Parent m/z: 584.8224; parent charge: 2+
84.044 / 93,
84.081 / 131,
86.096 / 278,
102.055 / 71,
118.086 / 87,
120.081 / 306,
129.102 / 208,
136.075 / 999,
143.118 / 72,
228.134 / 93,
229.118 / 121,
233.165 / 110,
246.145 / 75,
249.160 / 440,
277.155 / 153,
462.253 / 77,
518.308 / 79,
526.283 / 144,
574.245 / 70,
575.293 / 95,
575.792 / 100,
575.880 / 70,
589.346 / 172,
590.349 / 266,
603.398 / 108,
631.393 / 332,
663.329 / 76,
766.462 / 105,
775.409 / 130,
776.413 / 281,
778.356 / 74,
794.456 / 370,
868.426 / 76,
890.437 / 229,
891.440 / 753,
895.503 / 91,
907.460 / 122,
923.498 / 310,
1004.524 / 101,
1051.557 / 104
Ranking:
1) RLFTLYEQV | 99%
PTMs: none
Theoretical neutral mass: 1167.6288 Da
Matched intensity: 59%
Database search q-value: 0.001
Measured neutral mass: 1167.630 Da
Residues whose order the peaks leave open: R1-T4
Assigned peaks: 118.086 y1; 246.145 y2; 518.308 b4; 631.393 b5; 794.456 b6; 923.498 b7; 462.253 b7^2; 1051.557 b8; 526.283 b8^2; 228.134 y2-18; 229.118 y2-17; 603.398 a5; 766.462 a6; 895.503 a7; 249.160 internal-LY-28; 277.155 internal-LY; 84.044 imm E-18; 86.096 imm L/I; 102.055 imm E; 120.081 imm F; 136.075 imm Y

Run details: The sample was prepared from Homo sapiens. Conditions of this sample: run type: fraction series; strain: SK-N-MC expressing HLA-A*02:01; material: cells; health: Ewing sarcoma; treatment: interferon gamma; dose: 100 IU/mL; time: 24 h; extract: HLA class I peptides (bb7.2 immunoprecipitation); fraction: 7. There was no protease digestion in this experiment. Fragment spectra were generated by HCD and measured on Orbitrap Fusion.